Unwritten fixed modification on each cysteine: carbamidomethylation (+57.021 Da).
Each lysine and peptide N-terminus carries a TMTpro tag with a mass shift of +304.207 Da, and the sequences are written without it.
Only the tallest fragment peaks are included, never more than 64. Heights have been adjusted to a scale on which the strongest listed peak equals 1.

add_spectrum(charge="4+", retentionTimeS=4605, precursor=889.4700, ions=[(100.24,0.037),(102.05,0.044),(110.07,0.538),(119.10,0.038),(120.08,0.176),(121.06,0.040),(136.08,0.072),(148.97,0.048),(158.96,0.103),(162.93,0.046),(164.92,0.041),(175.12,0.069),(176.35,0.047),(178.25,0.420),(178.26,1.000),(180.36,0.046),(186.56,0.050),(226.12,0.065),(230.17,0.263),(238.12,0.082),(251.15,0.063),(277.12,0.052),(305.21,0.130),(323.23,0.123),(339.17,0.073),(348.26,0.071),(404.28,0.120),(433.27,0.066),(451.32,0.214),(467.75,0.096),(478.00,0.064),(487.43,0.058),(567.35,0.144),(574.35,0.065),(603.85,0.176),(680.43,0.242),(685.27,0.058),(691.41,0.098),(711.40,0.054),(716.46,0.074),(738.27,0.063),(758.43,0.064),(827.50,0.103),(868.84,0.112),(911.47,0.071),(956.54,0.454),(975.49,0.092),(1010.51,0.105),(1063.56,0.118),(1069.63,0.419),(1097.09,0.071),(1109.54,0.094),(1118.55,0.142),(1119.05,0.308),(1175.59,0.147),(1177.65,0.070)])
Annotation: 102.05 [imm(E)] | 110.07 [imm(H)] | 120.08 [imm(F)] | 136.08 [imm(Y)] | 305.21 [intact tag] | 404.28 [b1] | 451.32 [y1] | 567.35 [b2] | 603.85 [b7++] | 680.43 [b3] | 827.50 [b4] | 956.54 [b5] | 1010.51 [y16++] | 1069.63 [b6] | 1109.54 [y18-H2O++] | 1118.55 [y18++] | 1119.05 [y18++ isotope]
Putative peptide: VYLFELHITDAQTTSAGGYRCEVSTK
Confidence: 90%
Next best: none close
Modified residues: only the fixed ones; Chemical formula: C145[13C]14H250N36[15N]4O49S; Mass error: +3.8 ppm; Explained intensity: 45%; Bond coverage: 10 of 25; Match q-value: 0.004; Source protein: Myosin-binding protein C, cardiac-type (Mybpc3, O70468); Protein positions: 217-242; Protein's organism: Mus musculus; Neutral mass: 3553.851 Da

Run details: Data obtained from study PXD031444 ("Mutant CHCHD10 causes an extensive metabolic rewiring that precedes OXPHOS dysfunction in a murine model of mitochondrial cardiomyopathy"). Organism: Mus musculus. The sample: material: heart. Cleaved with trypsin. Spectra were acquired by HCD fragmentation; the instrument was Orbitrap Fusion Lumos.